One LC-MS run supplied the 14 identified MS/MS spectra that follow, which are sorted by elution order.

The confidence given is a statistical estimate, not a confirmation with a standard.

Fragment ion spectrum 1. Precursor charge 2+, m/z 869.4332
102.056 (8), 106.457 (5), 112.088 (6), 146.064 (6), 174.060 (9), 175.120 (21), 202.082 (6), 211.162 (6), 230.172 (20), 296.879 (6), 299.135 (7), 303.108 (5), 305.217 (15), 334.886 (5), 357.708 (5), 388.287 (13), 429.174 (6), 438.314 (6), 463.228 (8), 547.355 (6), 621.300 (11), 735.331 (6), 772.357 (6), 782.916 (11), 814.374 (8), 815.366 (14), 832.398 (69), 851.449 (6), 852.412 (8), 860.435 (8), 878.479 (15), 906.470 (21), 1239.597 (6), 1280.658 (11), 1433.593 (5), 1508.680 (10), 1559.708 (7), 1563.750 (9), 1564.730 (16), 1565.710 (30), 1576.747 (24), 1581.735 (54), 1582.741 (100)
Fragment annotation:
y1 +R: 175.120
y4 +SNS: 463.228
y6 +SA: 621.300
y7 +N: 735.331
y8 +P: 832.398
y13^2: 782.916
b1 +(ac)-M: 174.060
b2 +E: 303.108
b6: 906.470
b13: 1563.750
y8-H2O: 814.374
y8-NH3: 815.366
a1: 146.064
a6: 878.479
parent-H2O^2: 860.435
internal PNS: 299.135
internal GGK(tmtpro): 547.355
immonium E: 102.056
immonium R-NH3: 112.088
whole tag: 305.217
Call: (ac)-MEGGGK(tmtpro)PNSASNSR
Match confidence: very likely, 90%
Monoisotopic mass: 1736.8436 Da; Mass error: +4.7 ppm; Protein match: Potassium/sodium hyperpolarization-activated cyclic nucleotide-gated channel 1 (Hcn1, O88704); Taxon: Mus musculus; Observed mass: 1736.852 Da

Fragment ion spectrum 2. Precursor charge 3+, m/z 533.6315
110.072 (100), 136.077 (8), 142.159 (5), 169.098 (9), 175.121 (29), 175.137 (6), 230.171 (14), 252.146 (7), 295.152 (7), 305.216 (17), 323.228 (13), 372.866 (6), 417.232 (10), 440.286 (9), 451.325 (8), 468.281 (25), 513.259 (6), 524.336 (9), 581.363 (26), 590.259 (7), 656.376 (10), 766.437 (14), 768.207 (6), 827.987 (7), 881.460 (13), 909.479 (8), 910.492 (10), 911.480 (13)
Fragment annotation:
y1 +R: 175.121
y4 +IVH: 524.336
y6 +NQ: 766.437
y7 +D: 881.460
b1 +(tmtpro)-Y: 468.281
b2 +L: 581.363
b4^2 +HD: 417.232
y2-NH3: 295.152
a1: 440.286
immonium H: 110.072
immonium Y: 136.077
whole tag: 305.216
Call: (tmtpro)-YLHDNQIVHR
Match confidence: near certain, 99%
Monoisotopic mass: 1597.8650 Da; Mass error: +4.8 ppm; Protein match: Mitogen-activated protein kinase kinase kinase 5 (Map3k5, O35099); Taxon: Mus musculus; Observed mass: 1597.873 Da

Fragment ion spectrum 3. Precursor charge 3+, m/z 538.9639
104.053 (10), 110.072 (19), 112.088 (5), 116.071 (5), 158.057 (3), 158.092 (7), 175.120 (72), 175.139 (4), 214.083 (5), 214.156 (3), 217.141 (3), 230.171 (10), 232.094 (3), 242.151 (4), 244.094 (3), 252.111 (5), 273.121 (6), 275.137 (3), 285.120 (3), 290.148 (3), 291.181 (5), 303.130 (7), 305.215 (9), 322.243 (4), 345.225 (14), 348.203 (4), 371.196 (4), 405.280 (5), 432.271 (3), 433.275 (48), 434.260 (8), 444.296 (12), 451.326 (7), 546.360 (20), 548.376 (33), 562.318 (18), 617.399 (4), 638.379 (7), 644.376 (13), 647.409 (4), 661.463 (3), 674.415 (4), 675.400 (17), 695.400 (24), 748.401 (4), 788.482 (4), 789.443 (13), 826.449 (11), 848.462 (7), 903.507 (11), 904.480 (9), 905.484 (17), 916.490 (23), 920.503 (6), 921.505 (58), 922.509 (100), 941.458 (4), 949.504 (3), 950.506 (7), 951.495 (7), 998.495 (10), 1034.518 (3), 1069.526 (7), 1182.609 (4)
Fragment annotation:
y1 +R: 175.120
y3 +GI: 345.225
y4 +V: 444.296
y5^2 +H: 291.181
y6 +G: 638.379
y7 +G: 695.400
y7^2: 348.203
y8 +M: 826.449
y9 +D: 941.458
y10 +G: 998.495
y11 +A: 1069.526
y12 +I: 1182.609
b1 +(tmtpro)-Q: 433.275
b2 +I: 546.360
b3 +A: 617.399
b4 +G: 674.415
b5 +D: 789.443
b6 +M: 920.503
b8 +GG: 1034.518
y1-NH3: 158.092
a1: 405.280
internal IAG: 242.151
internal AGD: 244.094
internal GGH: 252.111
immonium M: 104.053
immonium H: 110.072
immonium R-NH3: 112.088
whole tag: 305.215
Call: (tmtpro)-QIAGDMGGHVGIR
Match confidence: near certain, 99%
Monoisotopic mass: 1613.8632 Da; Mass error: +4.1 ppm; Protein match: Transmembrane protein 132A (Tmem132a, Q922P8); Taxon: Mus musculus; Observed mass: 1613.870 Da

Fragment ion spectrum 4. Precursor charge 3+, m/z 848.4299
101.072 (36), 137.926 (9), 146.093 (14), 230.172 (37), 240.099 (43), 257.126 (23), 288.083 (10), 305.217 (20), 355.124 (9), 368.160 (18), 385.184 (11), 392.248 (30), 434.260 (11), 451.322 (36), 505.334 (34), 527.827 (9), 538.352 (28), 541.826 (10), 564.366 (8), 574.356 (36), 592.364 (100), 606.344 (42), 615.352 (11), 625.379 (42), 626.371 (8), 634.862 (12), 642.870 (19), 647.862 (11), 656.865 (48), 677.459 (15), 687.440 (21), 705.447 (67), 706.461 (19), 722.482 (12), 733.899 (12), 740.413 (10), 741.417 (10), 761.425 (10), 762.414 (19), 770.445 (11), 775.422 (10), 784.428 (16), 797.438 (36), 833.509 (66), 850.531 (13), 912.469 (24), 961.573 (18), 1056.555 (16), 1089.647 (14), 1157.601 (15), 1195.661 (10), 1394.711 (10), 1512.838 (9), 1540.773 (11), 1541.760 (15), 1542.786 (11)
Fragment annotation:
y1 +K(tmtpro): 451.322
y2 +S: 538.352
y3 +S: 625.379
y4 +D: 740.413
y5 +G: 797.438
b1 +(tmtpro)-S: 392.248
b2 +L: 505.334
b3 +S: 592.364
b4 +L: 705.447
b5 +Q: 833.509
b6 +Q: 961.573
b3-H2O: 574.356
b4-H2O: 687.440
a3: 564.366
a4: 677.459
internal QQ: 257.126
internal DGD: 288.083
internal QQQ: 385.184
immonium Q: 101.072
whole tag: 305.217
Call: (tmtpro)-SLSLQQQQQDGDNGDSSK(tmtpro)
Match confidence: very likely, 90%
Monoisotopic mass: 2542.2756 Da; Mass error: -3.0 ppm; Protein match: Ubiquitin carboxyl-terminal hydrolase 47 (Usp47, Q8BY87); Taxon: Mus musculus; Observed mass: 2542.268 Da

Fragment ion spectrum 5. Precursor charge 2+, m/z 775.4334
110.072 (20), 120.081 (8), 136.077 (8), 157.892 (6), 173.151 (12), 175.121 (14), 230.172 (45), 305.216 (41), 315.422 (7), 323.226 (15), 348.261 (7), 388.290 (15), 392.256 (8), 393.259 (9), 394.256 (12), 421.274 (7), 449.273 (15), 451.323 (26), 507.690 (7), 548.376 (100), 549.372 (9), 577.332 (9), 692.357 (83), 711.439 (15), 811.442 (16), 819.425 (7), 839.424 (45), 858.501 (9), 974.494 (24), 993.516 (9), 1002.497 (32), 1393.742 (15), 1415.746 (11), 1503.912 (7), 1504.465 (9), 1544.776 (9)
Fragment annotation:
y1 +K(tmtpro): 451.323
y2 +P: 548.376
y3 +Y: 711.439
y4 +F: 858.501
b2 +(tmtpro)-GS: 449.273
b3 +Q: 577.332
b4 +D: 692.357
b5 +F: 839.424
b6 +Y: 1002.497
a2: 421.274
a6: 974.494
immonium F: 120.081
immonium Y: 136.077
whole tag: 305.216
Call: (tmtpro)-GSQDFYPK(tmtpro)
Match confidence: near certain, 99%
Monoisotopic mass: 1548.8433 Da; Mass error: +5.7 ppm; Protein match: Potassium voltage-gated channel subfamily KQT member 5 (Kcnq5, Q9JK45); Taxon: Mus musculus; Observed mass: 1548.852 Da

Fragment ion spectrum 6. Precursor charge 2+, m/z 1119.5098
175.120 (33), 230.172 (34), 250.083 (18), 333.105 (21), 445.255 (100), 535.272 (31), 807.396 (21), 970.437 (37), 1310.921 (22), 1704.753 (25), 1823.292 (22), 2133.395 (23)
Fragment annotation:
y1 +R: 175.120
y5: 445.255
b2 +(tmtpro)-DD: 535.272
Call: (tmtpro)-DDSGQYYC(cam)IASNDAGAAR
Match confidence: very likely, 90%
Monoisotopic mass: 2236.9980 Da; Mass error: +3.2 ppm; Protein match: Junctional adhesion molecule C (Jam3, Q9D8B7); Taxon: Mus musculus; Observed mass: 2237.005 Da

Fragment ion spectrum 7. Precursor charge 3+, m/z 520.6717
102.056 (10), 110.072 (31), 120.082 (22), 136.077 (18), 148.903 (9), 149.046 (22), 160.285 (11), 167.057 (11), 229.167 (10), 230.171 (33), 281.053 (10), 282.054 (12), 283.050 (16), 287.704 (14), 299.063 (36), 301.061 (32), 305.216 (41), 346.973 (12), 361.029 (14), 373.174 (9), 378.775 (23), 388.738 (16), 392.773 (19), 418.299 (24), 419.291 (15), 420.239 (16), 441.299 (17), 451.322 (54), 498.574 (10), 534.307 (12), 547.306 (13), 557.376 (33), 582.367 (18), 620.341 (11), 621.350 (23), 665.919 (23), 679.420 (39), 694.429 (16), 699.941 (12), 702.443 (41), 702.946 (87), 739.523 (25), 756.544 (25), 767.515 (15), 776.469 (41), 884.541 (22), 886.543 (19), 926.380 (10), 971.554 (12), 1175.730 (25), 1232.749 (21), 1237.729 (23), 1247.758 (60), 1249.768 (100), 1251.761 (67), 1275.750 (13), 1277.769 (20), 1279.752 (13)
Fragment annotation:
y1 +K(tmtpro): 451.322
y2 +M: 582.367
y3 +P: 679.420
y4 +P: 776.469
y4^2: 388.738
b1 +(tmtpro)-I: 418.299
b2^2 +R: 287.704
b4^2 +PL: 392.773
b5^2 +P: 441.299
b2-NH3: 557.376
b4-NH3: 767.515
whole tag: 305.216
Call: (tmtpro)-IRPLPPMK(tmtpro)
Match confidence: near certain, 99%
Monoisotopic mass: 1558.9878 Da; Mass error: +3.5 ppm; Protein match: Large ribosomal subunit protein uL2m (Mrpl2, Q9D773); Taxon: Mus musculus; Observed mass: 1558.993 Da

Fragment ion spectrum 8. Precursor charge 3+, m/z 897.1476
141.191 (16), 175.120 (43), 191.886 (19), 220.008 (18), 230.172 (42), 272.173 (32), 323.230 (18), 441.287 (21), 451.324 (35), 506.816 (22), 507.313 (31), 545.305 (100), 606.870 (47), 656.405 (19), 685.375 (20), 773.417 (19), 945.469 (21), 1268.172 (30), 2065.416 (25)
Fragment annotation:
y1 +R: 175.120
y5: 545.305
y7 +ID: 773.417
b3^2 +(tmtpro)-K(tmtpro)GS: 441.287
b4^2 +M: 506.816
b6^2 +IS: 606.870
b7^2 +V: 656.405
Call: (tmtpro)-K(tmtpro)GSMISVMSSEGNIDSPVSR
Match confidence: very likely, 90%
Monoisotopic mass: 2688.4072 Da; Mass error: +5.1 ppm; Protein match: Neurofibromin (Nf1, Q04690); Taxon: Mus musculus; Observed mass: 2688.421 Da

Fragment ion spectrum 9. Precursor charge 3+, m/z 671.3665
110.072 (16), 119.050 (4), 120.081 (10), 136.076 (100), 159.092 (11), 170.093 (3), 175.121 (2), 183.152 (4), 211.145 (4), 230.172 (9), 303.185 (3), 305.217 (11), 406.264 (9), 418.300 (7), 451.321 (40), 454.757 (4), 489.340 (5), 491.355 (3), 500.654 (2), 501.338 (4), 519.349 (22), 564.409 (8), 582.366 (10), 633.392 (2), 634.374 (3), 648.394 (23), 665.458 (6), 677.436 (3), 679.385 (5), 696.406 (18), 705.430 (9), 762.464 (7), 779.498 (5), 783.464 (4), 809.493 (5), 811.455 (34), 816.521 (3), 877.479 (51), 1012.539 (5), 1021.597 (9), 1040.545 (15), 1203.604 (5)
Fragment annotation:
y1 +K(tmtpro): 451.321
y2 +M: 582.366
y3 +N: 696.406
y4 +I: 809.493
b1 +(tmtpro)-T: 406.264
b2 +L: 519.349
b3 +W: 705.430
b5 +GD: 877.479
b6 +Y: 1040.545
b7 +Y: 1203.604
y3-NH3: 679.385
b2-H2O: 501.338
a2: 491.355
a3: 677.436
immonium Y: 136.076
immonium W: 159.092
whole tag: 305.217
Call: (tmtpro)-TLWGDYYINMK(tmtpro)
Match confidence: near certain, 99%
Monoisotopic mass: 2011.0734 Da; Mass error: +2.1 ppm; Protein match: Elongation factor-like GTPase 1 (Efl1, Q8C0D5); Taxon: Mus musculus; Observed mass: 2011.078 Da

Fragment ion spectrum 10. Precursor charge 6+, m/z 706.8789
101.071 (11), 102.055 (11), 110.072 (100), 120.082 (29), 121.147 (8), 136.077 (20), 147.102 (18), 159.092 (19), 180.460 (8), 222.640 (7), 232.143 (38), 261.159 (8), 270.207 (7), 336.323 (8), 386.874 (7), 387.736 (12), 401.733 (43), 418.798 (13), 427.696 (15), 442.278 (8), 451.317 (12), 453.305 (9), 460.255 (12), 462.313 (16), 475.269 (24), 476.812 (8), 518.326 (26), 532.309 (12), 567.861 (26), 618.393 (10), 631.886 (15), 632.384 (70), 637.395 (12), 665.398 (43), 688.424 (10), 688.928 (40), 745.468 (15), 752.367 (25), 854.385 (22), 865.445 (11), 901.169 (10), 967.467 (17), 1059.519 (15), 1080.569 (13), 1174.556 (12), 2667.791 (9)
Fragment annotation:
y6: 854.385
y6^2: 427.696
y7 +I: 967.467
b2^2 +(tmtpro)-K(tmtpro)V: 418.798
b3^2 +S: 462.313
b5^2 +PN: 567.861
b6^2 +E: 632.384
b7^2 +L: 688.928
b8^2 +I: 745.468
b3-H2O^2: 453.305
immonium E: 102.055
immonium H: 110.072
immonium Y: 136.077
immonium W: 159.092
Call: (tmtpro)-K(tmtpro)VSPNELILGWYATGHDITEHSVLIHEYYSR
Match confidence: very likely, 90%
Monoisotopic mass: 4235.2301 Da; Mass error: -0.1 ppm; Protein match: Eukaryotic translation initiation factor 3 subunit F (Eif3f, Q9DCH4); Taxon: Mus musculus; Observed mass: 4235.230 Da
Probably mixed in: (tmtpro)-VNFHFILFNNVDGHLYELDGR, 4+, precursor 706.62. Ions: y2 232.143, y4 460.255, b2 518.326, b3 665.398, y7 865.445, y9 1059.519, y10 1174.556

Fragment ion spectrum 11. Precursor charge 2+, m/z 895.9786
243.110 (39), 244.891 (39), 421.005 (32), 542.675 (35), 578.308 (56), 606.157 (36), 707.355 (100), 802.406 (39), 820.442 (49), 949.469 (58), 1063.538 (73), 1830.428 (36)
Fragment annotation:
b3 +(tmtpro)-SAD: 578.308
b4 +E: 707.355
b5 +L: 820.442
b6 +E: 949.469
b7 +N: 1063.538
y2-H2O: 243.110
Call: (tmtpro)-SADELENLILQQN
Match confidence: very likely, 90%
Monoisotopic mass: 1789.9382 Da; Mass error: +2.5 ppm; Observed mass: 1789.943 Da

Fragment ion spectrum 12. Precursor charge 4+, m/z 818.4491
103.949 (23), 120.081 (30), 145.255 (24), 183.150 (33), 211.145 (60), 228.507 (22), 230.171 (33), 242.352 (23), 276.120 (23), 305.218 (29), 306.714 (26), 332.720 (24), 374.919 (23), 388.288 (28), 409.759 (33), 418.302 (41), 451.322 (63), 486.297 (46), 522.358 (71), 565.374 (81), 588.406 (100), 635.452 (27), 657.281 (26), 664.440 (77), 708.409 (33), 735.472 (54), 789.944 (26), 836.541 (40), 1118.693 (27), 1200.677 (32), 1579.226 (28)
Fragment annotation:
y1 +K(tmtpro): 451.322
y2 +A: 522.358
y3 +L: 635.452
b1 +(tmtpro)-L: 418.302
b2 +F: 565.374
b3 +V: 664.440
b4 +A: 735.472
b5 +T: 836.541
y5-NH3^2: 409.759
internal PEETEA: 657.281
immonium F: 120.081
whole tag: 305.218
Call: (tmtpro)-LFVATAPLPEETEAC(cam)LFNQEALAK(tmtpro)
Match confidence: very likely, 90%
Monoisotopic mass: 3269.7503 Da; Mass error: +5.2 ppm; Protein match: Nesprin-1 (Syne1, Q6ZWR6); Taxon: Mus musculus; Observed mass: 3269.767 Da

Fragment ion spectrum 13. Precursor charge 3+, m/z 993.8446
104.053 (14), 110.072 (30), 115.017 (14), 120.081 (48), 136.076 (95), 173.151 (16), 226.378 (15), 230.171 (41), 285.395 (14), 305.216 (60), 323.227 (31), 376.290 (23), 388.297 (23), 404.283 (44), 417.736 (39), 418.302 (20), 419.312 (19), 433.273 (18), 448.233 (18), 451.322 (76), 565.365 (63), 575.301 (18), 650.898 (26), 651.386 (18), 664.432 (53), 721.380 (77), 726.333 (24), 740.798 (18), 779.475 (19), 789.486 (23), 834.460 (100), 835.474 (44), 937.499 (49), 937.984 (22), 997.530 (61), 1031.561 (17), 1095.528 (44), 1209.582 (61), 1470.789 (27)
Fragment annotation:
y1 +K(tmtpro): 451.322
y2 +N: 565.365
y3 +V: 664.432
b1 +(tmtpro)-Q: 433.273
b4 +SSN: 721.380
b5 +L: 834.460
b6 +Y: 997.530
immonium F: 120.081
immonium Y: 136.076
whole tag: 305.216
Call: (tmtpro)-QSSNLYC(cam)TLEVDSFGYFVNK(tmtpro)
Match confidence: very likely, 90%
Monoisotopic mass: 2978.4981 Da; Mass error: +4.7 ppm; Protein match: Breakpoint cluster region protein (Bcr, Q6PAJ1); Taxon: Mus musculus; Observed mass: 2978.512 Da

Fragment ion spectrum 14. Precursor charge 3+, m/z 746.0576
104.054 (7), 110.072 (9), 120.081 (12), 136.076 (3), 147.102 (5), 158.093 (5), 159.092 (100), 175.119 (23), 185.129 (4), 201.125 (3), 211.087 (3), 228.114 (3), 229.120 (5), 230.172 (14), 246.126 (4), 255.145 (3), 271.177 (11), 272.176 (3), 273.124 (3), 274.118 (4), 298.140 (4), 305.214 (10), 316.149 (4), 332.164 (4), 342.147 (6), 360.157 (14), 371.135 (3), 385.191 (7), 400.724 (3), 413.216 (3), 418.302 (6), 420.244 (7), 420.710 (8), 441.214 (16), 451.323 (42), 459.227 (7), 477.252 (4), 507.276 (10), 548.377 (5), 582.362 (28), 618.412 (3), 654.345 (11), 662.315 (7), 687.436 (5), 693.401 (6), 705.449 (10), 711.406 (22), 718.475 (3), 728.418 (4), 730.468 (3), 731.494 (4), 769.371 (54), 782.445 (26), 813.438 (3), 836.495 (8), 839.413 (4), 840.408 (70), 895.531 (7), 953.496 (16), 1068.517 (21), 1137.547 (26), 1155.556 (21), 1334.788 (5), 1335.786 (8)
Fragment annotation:
y1 +K(tmtpro): 451.323
y2 +M: 582.362
y3 +E: 711.406
y4 +A: 782.445
y5 +L: 895.531
b1 +(tmtpro)-D: 420.244
b2 +S: 507.276
b3 +F: 654.345
b4 +D: 769.371
b5 +A: 840.408
b6 +L: 953.496
b7 +D: 1068.517
b8 +S: 1155.556
y3-H2O: 693.401
b8-H2O: 1137.547
internal AL: 185.129
internal LD-CO: 201.125
internal LD: 229.120
internal SW-CO: 246.126
internal SW: 274.118
immonium M: 104.054
immonium F: 120.081
immonium W: 159.092
whole tag: 305.214
Call: (tmtpro)-DSFDALDSWLAEMK(tmtpro)
Match confidence: near certain, 99%
Monoisotopic mass: 2235.1379 Da; Mass error: +5.9 ppm; Protein match: DnaJ homolog subfamily C member 27 (Dnajc27, Q8CFP6); Taxon: Mus musculus; Observed mass: 2235.151 Da

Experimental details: Derived from Mus musculus. Conditions of this sample: material: medial prefrontal cortex. Proteins were proteolysed with trypsin. The instrument was Orbitrap Fusion Lumos.